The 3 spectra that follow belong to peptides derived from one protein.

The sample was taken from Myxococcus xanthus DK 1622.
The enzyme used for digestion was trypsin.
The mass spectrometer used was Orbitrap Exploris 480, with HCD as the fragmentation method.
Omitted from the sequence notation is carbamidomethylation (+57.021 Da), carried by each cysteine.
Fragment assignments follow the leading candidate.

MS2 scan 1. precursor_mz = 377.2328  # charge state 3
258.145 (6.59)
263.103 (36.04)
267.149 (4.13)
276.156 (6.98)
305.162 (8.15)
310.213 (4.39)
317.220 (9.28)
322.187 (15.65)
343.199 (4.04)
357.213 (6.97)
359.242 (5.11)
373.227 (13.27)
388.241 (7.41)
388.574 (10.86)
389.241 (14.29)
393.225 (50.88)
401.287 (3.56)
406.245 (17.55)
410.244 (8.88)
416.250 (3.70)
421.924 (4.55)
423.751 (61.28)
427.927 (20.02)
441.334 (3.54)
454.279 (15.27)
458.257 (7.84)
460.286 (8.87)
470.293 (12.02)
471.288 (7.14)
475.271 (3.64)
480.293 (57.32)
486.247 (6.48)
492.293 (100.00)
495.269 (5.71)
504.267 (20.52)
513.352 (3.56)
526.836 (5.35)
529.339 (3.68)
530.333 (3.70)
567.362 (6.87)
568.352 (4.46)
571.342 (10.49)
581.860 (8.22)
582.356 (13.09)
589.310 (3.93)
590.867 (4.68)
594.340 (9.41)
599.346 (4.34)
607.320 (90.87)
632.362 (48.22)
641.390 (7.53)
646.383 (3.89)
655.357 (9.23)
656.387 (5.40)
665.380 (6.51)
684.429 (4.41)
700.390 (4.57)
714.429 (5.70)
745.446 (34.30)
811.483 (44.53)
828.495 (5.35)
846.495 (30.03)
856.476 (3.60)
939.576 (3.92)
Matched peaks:
276.156 y2 +EK
389.241 y3 +I
504.267 y4 +D
632.362 y5 +K
745.446 y6 +I
373.227 y6^2
846.495 y7 +T
423.751 y7^2
480.293 y8^2 +I
492.293 b9^2
258.145 y2-18
471.288 y8-18^2
357.213 internal IKD
Best hit: GLITIKDIEK (firm, 99%)

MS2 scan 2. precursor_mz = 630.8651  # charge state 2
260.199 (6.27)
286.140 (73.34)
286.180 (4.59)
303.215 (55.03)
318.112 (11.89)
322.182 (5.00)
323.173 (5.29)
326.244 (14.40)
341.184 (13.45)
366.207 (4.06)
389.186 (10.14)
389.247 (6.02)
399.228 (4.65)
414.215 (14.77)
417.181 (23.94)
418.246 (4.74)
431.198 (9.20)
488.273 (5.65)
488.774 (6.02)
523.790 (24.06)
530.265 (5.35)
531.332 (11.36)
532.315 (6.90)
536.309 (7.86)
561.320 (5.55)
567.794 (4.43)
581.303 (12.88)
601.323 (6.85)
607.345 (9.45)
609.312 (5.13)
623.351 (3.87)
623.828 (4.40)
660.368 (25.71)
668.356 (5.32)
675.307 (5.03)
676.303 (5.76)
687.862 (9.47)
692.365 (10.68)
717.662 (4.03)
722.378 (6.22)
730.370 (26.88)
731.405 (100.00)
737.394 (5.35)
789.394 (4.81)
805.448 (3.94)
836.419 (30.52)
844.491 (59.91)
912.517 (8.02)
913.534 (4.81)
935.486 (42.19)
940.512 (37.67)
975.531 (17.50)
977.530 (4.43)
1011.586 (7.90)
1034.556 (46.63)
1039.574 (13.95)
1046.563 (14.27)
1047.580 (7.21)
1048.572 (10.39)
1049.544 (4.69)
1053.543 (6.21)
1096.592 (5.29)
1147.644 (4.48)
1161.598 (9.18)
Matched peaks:
260.199 y2 +LK
536.309 y4 +FE
607.345 y5 +A
722.378 y6 +D
836.419 y7 +N
935.486 y8 +V
1034.556 y9 +V
1147.644 y10 +L
326.244 b3 +LLV
1096.592 b10-18
Best hit: LLVVNDAFELK (firm, 99%)

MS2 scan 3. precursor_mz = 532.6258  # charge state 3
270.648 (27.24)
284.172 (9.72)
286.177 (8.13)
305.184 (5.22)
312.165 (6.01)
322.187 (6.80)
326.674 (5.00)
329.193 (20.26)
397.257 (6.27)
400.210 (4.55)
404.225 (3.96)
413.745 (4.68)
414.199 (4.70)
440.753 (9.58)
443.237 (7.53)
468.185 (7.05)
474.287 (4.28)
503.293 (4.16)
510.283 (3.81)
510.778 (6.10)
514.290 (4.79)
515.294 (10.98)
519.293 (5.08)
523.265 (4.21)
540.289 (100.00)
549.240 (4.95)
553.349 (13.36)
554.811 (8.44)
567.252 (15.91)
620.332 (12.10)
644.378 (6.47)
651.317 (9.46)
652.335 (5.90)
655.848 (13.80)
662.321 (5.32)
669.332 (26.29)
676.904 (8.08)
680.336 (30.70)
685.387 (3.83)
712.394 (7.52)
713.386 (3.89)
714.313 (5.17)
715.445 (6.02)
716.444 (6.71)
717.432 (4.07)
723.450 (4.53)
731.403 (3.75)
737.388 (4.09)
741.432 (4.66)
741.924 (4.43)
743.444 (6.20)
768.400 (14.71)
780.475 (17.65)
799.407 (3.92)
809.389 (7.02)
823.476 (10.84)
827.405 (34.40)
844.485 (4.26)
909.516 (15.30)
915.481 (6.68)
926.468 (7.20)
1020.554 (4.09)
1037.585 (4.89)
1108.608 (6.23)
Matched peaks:
284.172 y2 +HK
397.257 y3 +I
553.349 y5 +GV
723.450 y7 +GI
780.475 y8 +G
909.516 y9 +E
1037.585 y10 +Q
519.293 y10^2
1108.608 y11 +A
554.811 y11^2
620.332 y12^2 +M
655.848 y13^2 +A
712.394 y14^2 +I
286.177 b3 +TAI
1020.554 y10-17
510.283 y10-18^2
510.778 y10-17^2
669.332 b7-18
Best hit: TAIAMAQEGGIGVIHK (firm, 99%)
Apparently also in the isolation window: GGHTDVLFVEPNPGR (3+, m/z 532.27): y3 329.193, y4 443.237, b5 468.185, y5 540.289, b6 567.252, b7 680.336, y7 768.400, b8 827.405

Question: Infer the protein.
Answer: Inosine-5'-monophosphate dehydrogenase (guaB, Q1D5W4).

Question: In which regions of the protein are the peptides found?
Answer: TAIAMAQEGGIGVIHK (58-73), LLVVNDAFELK (181-191), GLITIKDIEK (192-201).

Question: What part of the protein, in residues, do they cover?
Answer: 37/485 residues (8%).